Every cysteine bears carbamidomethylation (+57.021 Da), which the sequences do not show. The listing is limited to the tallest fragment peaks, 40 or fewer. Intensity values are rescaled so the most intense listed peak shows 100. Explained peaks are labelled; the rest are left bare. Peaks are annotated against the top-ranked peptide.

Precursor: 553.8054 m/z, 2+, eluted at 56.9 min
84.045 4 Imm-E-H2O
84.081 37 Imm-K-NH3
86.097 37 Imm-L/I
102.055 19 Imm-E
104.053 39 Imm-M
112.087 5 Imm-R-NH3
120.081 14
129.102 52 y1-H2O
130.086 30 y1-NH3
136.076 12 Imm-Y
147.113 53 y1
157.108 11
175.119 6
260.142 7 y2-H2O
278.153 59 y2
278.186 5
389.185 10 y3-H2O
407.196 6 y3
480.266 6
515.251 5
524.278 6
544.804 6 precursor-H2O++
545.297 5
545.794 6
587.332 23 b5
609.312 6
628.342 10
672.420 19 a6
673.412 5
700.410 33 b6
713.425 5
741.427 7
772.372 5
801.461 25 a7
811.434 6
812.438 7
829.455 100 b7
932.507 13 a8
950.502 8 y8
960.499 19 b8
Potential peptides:
- RPYLGIEMK 99%
Mods: none | Theoretical neutral mass: 1105.5954 Da | Bond coverage: 5 of 8 | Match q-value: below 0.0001 | From protein: Membrane serine protease Do (BATR1942_18270, A0ABN3ZEK9) | Residues: 292-300

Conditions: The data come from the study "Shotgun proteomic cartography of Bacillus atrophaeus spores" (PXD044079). The sample was obtained from Bacillus atrophaeus ATCC 9372. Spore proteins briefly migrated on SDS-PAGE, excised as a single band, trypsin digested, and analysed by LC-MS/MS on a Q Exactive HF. The sample: strain: ATCC 9372; material: spores; extract: SDS-PAGE single band, trypsin digest. Protease for the digest: trypsin. Acquired on Q Exactive HF.